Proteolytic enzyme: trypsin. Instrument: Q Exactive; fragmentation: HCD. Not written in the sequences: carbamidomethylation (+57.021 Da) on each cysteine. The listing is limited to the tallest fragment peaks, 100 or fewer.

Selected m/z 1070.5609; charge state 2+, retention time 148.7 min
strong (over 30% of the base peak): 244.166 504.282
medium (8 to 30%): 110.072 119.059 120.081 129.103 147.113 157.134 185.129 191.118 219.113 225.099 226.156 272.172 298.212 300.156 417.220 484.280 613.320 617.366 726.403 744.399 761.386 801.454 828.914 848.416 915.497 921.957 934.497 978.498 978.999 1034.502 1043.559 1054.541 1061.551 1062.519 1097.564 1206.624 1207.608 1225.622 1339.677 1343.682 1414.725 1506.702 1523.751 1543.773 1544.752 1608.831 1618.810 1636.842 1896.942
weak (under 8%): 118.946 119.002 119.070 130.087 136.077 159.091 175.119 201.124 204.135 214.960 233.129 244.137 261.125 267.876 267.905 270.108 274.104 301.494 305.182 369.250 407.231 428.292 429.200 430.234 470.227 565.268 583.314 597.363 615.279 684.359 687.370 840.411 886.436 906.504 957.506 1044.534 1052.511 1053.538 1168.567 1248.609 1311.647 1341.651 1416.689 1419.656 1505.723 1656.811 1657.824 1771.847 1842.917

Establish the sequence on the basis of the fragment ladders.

Since the precursor at m/z 1070.5609 has charge 2+, its neutral mass is 2139.107 Da.

The y series goes from the C-terminus, and its starting value is water plus a proton (19.018):
y1 147.113: +128.095 = K
y2 244.166: +97.053 = P
y3 407.231: +163.065 = Y
y4 504.282: +97.051 = P
y5 617.366: +113.084 = L/I
y7 801.454: +184.088 = a gap consistent with P + S
y8 915.497: +114.043 = N
y9 1043.559: +128.062 = Q
y10 1206.624: +163.065 = Y
y11 1343.682: +137.058 = H
y12 1414.725: +71.043 = A
y13 1543.773: +129.048 = E
y? 1842.917: +299.144 = a gap consistent with L/I + W
Gap between the last y ion and the whole peptide (MH+): 297.20 = a gap, not read here

b series, N-terminal end first, starting from the mass of a proton (1.007):
b2 185.129: +184.122 = a gap consistent with A + L/I
b3 298.212: +113.083 = L/I
b4 369.250: +71.038 = A
b5 484.280: +115.030 = D
b6 597.363: +113.083 = L/I
b7 726.403: +129.040 = E
b9 934.497: +208.094 = a gap consistent with A + H
b10 1097.564: +163.067 = Y
b11 1225.622: +128.058 = Q
b12 1339.677: +114.055 = N
b14 1523.751: +184.074 = a gap consistent with P + S
b15 1636.842: +113.091 = L/I
b17 1896.942: +260.100 = a gap consistent with E + M, or L/I + M(+15.99), or P + Y
Last b ion to whole peptide (MH+, less water): 225.16 = a gap consistent with K + P

These steps get as far as [184.122]LADLEAHYQN[184.074]LPYPK, leaving the gaps open. L = Leu or Ile.

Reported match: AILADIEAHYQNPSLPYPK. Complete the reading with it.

- AI: calculated 184.121, observed 184.122
- PS: calculated 184.085, observed 184.074
Whole peptide: calculated 2139.100 Da, measured 2139.107.

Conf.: near certain
Fragment ions:
110.072  immonium H
129.103  y1-H2O+
130.087  y1-NH3+
136.077  immonium Y
147.113  y1+
157.134  a2+
185.129  b2+
201.124  int SL
226.156  y2-H2O+
233.129  int PY-CO
244.166  y2+
261.125  int PY
298.212  b3+
300.156  int LAD
369.250  b4+
407.231  y3+
429.200  int ADIE
484.280  b5+
504.282  y4+
597.363  b6+
613.320  b11++
617.366  y5+
687.370  y6-NH3+
726.403  b7+
801.454  y7+
828.914  y14++
886.436  y15++
906.504  a9+
915.497  y8+
921.957  y16++
934.497  b9+
978.498  y17++
978.999  y17++ M+1
1043.559  y9+
1061.551  p-H2O++
1097.564  b10+
1206.624  y10+
1207.608  b11-H2O+
1225.622  b11+
1339.677  b12+
1343.682  y11+
1414.725  y12+
1505.723  b14-H2O+
1506.702  b14-NH3+
1523.751  b14+
1543.773  y13+
1608.831  a15+
1618.810  b15-H2O+
1636.842  b15+
1656.811  y14+
1657.824  y14+ M+1
1771.847  y15+
1842.917  y16+
1896.942  b17+